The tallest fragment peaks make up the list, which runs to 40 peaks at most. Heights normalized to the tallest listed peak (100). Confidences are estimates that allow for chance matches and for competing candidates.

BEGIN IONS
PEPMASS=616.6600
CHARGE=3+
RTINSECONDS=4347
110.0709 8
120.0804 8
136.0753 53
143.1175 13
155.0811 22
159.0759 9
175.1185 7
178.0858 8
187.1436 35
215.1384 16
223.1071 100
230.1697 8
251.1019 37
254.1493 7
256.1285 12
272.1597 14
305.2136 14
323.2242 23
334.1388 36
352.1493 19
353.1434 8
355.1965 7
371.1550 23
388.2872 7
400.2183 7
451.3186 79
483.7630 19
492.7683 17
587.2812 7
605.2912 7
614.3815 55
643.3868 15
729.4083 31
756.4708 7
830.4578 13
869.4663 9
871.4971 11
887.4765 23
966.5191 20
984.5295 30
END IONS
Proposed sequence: SYTITGLQPGTDYK(+304.21)
Confidence in the match: 99%
Other candidates: none found
Modified residues: a TMTpro tag on K14
Calculated mass: 1846.9637 Da
Share of listed intensity explained: 84%
Bond coverage: 8 of 13
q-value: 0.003
Observed mass: 1846.958 Da
Assignments: {"y1": 451.32, "y2": 614.38, "y3": 729.41, "y4": 830.46, "y5": 887.48, "y6": 984.53, "y6 2+": 492.77, "b2": 251.10, "b3": 352.15, "y5-H2O": 869.47, "y6-H2O": 966.52, "y6-H2O 2+": 483.76, "b3-H2O": 334.14, "b6-H2O": 605.29, "a2": 223.11, "int PG": 155.08, "int TG": 159.08, "int TI-CO": 187.14, "int TI": 215.14, "int ITG-H2O": 254.15, "int PGT": 256.13, "int ITG": 272.16, "int PGTD": 371.16, "int TGLQ": 400.22, "Y immonium": 136.08, "whole tag": 305.21}

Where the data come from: The sample is from Homo sapiens. The protease used was trypsin. Instrument = Orbitrap Exploris 480; fragmentation = HCD.